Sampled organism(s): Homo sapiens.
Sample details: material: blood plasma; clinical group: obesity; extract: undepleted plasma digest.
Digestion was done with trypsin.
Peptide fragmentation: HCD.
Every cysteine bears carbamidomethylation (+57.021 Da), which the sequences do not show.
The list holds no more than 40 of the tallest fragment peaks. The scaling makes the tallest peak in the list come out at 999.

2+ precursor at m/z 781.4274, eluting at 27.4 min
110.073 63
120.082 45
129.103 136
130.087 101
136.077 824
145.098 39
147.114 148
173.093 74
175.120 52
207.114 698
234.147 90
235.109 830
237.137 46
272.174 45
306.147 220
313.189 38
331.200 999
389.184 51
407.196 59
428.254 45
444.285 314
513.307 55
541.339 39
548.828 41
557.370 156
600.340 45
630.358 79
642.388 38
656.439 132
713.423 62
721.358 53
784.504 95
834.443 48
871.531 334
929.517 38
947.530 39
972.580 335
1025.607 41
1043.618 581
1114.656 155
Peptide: [Acetyl]-GGKYAATSQVLLPSK (prob. 0.75); alternatively GGK[Acetyl]YAATSQVLLPSK (prob. 0.15)
Positional isomers that this scan does not fully resolve.
Observed mass: 1560.840 Da
Interpreted peaks (first sequence): y1 +K 147.114, y2 +S 234.147, y3 +P 331.200, y4 +L 444.285, y5 +L 557.370, y6 +V 656.439, y7 +Q 784.504, y8 +S 871.531, y9 +T 972.580, y10 +A 1043.618, y11 +A 1114.656, y1-18 129.103, y1-17 130.087, y3-18 313.189, y10-18 1025.607, y10-18^2 513.307, y11-18^2 548.828, y12-18^2 630.358, int(AT-28) 145.098, int(AT) 173.093, int(YA-28) 207.114, int(YA) 235.109, int(YAA) 306.147, int(YAAT) 407.196, int(SQVL) 428.254, immonium Y 136.077